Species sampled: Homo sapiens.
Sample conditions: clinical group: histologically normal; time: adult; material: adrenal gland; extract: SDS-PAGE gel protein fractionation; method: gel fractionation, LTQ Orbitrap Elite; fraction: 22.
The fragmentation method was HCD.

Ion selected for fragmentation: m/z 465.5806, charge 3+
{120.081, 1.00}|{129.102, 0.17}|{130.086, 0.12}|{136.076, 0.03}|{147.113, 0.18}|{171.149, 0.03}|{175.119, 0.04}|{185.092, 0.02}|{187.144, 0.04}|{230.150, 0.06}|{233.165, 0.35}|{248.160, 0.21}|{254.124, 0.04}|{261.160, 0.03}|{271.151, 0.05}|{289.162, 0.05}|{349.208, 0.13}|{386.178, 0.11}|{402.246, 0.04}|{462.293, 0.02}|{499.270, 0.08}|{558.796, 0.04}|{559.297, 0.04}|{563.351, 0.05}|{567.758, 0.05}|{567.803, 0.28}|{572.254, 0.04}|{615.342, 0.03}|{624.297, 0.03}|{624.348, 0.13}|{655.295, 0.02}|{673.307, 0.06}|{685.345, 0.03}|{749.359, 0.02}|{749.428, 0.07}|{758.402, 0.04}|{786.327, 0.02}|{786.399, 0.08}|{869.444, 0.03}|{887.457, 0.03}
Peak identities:
| m/z | ion |
|---|---|
| 147.113 | y1 +K |
| 248.160 | y2 +T |
| 349.208 | y3 +T |
| 462.293 | y4 +L |
| 261.160 | b2 +FI |
| 129.102 | y1-18 |
| 130.086 | y1-17 |
| 230.150 | y2-18 |
| 685.345 | b6-18 |
| 233.165 | a2 |
| 271.151 | int(NR) |
| 386.178 | int(NRD) |
| 120.081 | imm(F) |
Peptide call: FINRDGETLTTK, 90%
Formula: C60H99N17O21
Intensity explained: 63%
Species: Homo sapiens
Residues whose order the peaks leave open: F1-I2, N3-T8